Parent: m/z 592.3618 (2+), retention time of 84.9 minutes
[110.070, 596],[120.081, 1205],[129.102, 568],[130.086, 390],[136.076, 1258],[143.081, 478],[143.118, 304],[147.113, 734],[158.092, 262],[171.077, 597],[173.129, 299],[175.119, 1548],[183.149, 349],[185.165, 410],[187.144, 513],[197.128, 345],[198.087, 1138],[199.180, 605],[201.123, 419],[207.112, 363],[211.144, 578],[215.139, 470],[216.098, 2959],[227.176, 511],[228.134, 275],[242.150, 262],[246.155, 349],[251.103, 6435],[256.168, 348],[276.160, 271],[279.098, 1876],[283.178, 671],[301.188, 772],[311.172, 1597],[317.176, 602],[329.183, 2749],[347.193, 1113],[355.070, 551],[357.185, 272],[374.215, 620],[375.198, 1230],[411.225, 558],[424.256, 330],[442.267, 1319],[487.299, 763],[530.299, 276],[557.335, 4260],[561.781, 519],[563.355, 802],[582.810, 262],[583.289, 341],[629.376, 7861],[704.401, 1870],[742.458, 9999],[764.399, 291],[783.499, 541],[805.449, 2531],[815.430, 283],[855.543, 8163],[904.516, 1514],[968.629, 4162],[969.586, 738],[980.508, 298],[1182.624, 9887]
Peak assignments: 742.458 is y7 | 855.543 is y8 | 629.376 is y6 | 968.629 is y9 | 216.098 is b2 | 329.183 is b3 | 311.172 is b3-H2O | 175.119 is y1 | 442.267 is b4 | 198.087 is b2-H2O | 301.188 is a3 | 487.299 is y4 | 374.215 is y3 | 199.180 is int. LL-CO | 187.144 is int. TL-CO | 227.176 is int. LL | 143.081 is int. AA | 215.139 is int. TL | 246.155 is y2 | 256.168 is int. IAA | 197.128 is int. TL-H2O | 424.256 is b4-H2O | 357.185 is y3-NH3 | 242.150 is int. LQ | 158.092 is y1-NH3
Proposed peptide: NTLLIAALQAR (very strong, 99%)
Modified residues: none
Theoretical neutral mass: 1182.7085 Da
Precursor mass error: +0.5 ppm
Cleavages seen: 8 of 10
Protein match: Dolichyl-diphosphooligosaccharide--protein glycosyltransferase 48 kDa subunit (g.25078, A0A1B6EYK8)
Observed mass: 1182.709 Da

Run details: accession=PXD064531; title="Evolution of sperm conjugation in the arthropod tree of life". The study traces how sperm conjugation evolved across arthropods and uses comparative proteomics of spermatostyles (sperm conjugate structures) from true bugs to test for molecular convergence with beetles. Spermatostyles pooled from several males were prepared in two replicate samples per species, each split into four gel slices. Conditions of this sample: organism: Lepyronia quadrangularis; material: spermatostyles (pooled from several males); extract: SDS-PAGE gel slice, in-gel tryptic digest; fraction: gel slice 2. The digesting enzyme was trypsin. The instrument was Orbitrap Fusion Lumos.